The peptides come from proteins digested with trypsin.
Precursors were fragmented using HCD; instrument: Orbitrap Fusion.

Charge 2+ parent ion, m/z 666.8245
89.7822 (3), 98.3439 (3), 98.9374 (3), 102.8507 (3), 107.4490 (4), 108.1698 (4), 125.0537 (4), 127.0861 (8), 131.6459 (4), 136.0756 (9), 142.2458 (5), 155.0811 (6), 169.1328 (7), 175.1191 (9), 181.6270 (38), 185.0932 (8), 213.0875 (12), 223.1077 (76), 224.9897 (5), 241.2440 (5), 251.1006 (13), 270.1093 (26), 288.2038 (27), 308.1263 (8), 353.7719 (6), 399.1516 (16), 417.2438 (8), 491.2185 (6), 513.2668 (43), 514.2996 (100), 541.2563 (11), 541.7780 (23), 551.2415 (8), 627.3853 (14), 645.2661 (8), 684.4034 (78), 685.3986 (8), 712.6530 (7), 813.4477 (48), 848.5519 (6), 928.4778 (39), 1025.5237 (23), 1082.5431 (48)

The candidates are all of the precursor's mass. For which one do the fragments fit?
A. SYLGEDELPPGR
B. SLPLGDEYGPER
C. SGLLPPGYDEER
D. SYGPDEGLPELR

D

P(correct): 99%
Fragment annotation: 127.0861: int GP-CO, 136.0756: imm. Y, 155.0811: int GP, 175.1191: y1, 185.0932: int PD-CO, 213.0875: int PD, 223.1077: a2, 251.1006: b2, 270.1093: int GPD, 288.2038: y2, 308.1263: b3, 399.1516: int GPDE, 417.2438: y3, 513.2668: y9(2+), 514.2996: y4, 541.7780: y10(2+), 627.3853: y5, 684.4034: y6, 813.4477: y7, 928.4778: y8, 1025.5237: y9, 1082.5431: y10